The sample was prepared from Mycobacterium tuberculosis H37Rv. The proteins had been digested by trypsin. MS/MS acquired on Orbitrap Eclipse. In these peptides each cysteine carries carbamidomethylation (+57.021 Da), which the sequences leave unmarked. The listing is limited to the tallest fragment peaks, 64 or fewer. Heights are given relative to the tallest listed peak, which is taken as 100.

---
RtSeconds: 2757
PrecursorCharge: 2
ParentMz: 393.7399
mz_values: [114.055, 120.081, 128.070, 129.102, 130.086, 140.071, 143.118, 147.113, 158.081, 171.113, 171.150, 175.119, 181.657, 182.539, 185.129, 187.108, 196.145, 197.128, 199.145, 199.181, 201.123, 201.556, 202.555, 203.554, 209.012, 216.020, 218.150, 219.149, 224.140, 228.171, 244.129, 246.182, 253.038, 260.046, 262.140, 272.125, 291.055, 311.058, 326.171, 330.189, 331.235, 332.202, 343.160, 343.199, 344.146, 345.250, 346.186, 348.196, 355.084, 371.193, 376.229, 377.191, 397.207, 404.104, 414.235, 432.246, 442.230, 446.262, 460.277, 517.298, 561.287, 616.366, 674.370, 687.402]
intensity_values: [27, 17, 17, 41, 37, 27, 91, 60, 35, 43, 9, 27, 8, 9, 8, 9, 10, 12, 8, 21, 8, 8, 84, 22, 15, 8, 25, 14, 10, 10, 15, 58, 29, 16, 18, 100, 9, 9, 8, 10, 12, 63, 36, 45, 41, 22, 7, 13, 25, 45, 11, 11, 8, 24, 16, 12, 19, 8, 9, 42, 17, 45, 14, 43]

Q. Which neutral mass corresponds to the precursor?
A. 785.465 Da, from (m/z − 1.00728) × 2.

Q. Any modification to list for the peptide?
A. None.

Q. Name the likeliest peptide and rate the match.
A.
* VAVGDVVK - secure

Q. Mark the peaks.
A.
129.10  y(1)-H2O+
130.09  y(1)-NH3+
143.12  a(2)+
147.11  y(1)+
171.11  b(2)+
228.17  y(2)-H2O+
246.18  y(2)+
272.13  int(VGD)
343.16  int(AVGD)
345.25  y(3)+
371.19  int(VGDV)
414.24  a(5)+
442.23  b(5)+
460.28  y(4)+
517.30  y(5)+
616.37  y(6)+
687.40  y(7)+

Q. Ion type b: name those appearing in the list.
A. b2 and b5.